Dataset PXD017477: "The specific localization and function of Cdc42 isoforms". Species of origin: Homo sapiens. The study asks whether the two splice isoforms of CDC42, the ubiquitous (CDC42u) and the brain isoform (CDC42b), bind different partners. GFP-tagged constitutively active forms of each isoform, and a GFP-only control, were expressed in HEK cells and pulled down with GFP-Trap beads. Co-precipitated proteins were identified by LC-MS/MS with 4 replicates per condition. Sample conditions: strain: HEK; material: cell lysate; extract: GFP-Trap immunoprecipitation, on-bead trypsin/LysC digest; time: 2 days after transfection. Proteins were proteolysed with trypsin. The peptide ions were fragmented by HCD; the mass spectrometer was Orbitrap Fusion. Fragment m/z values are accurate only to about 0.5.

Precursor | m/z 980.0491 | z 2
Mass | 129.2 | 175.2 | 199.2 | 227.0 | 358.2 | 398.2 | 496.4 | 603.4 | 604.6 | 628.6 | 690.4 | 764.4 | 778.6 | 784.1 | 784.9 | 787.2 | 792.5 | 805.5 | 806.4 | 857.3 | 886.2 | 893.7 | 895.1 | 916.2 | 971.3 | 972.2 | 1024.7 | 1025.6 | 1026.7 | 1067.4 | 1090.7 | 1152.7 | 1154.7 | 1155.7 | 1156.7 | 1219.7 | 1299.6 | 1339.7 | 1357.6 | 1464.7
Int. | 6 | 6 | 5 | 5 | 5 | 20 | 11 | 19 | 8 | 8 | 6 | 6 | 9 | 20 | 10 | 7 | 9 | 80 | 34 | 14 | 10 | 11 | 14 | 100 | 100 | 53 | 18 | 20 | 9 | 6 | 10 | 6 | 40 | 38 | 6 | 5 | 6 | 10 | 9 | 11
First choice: IIIRGHDEREHPFLVK
Confidence: near certain
PTMs: none; Calculated mass: 1958.0850 Da; Mass error: -0.7 ppm; Share of listed intensity explained: 47%; Bond coverage: 8 of 15; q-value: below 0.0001; Observed mass: 1958.084 Da; Stretches of unproven order: I3-R4, G5-H6, P12-K16
Fragment assignments: 129.2 = y1-H2O+, 199.2 = a2+, 227.0 = b2+, 496.4 = b4+, 603.4 = y5+, 690.4 = b6+, 805.5 = b7+, 806.4 = b7+ isotope, 971.3 = p-H2O++, 1025.6 = y8+, 1026.7 = y8+ isotope, 1090.7 = b9+, 1154.7 = y9+, 1219.7 = b10+, 1339.7 = b11-NH3+